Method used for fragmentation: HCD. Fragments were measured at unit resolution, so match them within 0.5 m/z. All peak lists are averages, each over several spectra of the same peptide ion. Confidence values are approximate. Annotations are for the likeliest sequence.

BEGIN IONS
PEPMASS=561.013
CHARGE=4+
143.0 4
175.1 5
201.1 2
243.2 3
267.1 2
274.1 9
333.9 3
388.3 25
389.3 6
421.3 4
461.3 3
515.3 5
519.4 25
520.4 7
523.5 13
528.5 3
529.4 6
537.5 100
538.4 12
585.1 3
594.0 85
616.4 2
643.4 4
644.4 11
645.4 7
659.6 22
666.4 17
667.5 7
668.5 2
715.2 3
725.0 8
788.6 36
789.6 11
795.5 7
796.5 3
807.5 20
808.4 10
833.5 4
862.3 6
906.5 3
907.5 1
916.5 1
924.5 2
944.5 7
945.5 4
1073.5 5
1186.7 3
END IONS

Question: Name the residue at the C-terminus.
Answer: Lysine, K.

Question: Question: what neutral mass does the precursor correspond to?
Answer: Multiplying (m/z − 1.00728) by 4 gives a neutral mass of 2240.023 Da.

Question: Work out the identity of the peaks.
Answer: 388.3 y4, 519.4 y5 +M, 666.4 y6 +F, 333.9 y6++, 795.5 y7 +E, 924.5 y8 +E, 515.3 b5, 644.4 b6 +E, 807.5 b7 +Y, 944.5 b8 +H, 1073.5 b9 +E, 537.5 b9++, 1186.7 b10 +L, 594.0 b10++, 659.6 b11++ +M, 788.6 b13++ +EE, 906.5 y8-H2O, 616.4 a6, 389.3 y4 iso1, 520.4 y5 iso1, 667.5 y6 iso1, 796.5 y7 iso1, 808.4 b7 iso1, 945.5 b8 iso1

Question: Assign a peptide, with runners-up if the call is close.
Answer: {"RATGEEYHELMEEFMAAVK": 0.99}

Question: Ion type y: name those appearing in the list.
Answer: y4, y5, y6, y7 and y8.